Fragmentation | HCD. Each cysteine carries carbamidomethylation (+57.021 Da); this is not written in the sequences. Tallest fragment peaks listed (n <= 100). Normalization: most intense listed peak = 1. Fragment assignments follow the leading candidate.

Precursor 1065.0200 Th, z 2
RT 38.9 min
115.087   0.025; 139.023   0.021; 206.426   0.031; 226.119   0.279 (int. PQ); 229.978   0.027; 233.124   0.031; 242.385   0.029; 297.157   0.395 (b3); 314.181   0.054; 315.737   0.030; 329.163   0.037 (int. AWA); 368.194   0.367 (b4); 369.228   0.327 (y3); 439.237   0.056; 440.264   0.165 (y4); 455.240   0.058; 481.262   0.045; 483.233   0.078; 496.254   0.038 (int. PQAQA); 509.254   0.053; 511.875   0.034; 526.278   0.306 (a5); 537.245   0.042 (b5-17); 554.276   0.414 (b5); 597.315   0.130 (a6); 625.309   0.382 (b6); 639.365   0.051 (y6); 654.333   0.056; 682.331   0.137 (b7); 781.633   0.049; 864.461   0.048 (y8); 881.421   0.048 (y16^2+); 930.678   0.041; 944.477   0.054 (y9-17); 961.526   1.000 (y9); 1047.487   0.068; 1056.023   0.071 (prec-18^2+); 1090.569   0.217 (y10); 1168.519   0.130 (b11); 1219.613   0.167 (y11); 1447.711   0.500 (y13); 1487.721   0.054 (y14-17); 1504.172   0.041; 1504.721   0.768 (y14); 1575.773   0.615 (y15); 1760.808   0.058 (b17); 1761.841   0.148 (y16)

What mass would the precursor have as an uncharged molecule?
2128.025 Da. Working: subtract the proton mass 1.00728 from the m/z, then multiply by 2.

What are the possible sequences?
APQAWAGPMEEPPQAQAPPR
ID confidence: 0.99

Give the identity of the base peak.
For m/z 961.526, the assignment is y9: the last 9 residues (PPQAQAPPR), charge 1+.

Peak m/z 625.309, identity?
The annotation at m/z 625.309 is b6, which stands for the first 6 residues (APQAWA), charge 1+.

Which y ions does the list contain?
y3, y4, y6, y8, y9, y10, y11, y13, y14, y15 and y16.

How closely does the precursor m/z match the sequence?
The theoretical value, m/z 1065.0153, yields a relative error of +4.4 ppm.